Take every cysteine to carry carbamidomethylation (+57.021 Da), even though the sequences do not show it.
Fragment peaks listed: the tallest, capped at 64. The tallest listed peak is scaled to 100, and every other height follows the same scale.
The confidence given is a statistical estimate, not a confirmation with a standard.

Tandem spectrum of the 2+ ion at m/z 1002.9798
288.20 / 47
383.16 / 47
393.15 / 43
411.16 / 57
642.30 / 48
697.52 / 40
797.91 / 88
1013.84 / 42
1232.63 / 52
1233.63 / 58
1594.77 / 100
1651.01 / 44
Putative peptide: GSEHPHQAQQPEVYELR [0.60]; else none of these [0.40]
Peaks accounted for: 288.20 y2; 393.15 b4-H2O; 411.16 b4; 797.91 y13++; 1232.63 y10; 1233.63 y10 M+1; 1594.77 y13

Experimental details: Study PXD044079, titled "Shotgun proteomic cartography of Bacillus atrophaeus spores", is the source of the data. The sample analysed here came from Bacillus atrophaeus ATCC 9372. Cleavage enzyme: trypsin. Note that the instrument was Q Exactive HF.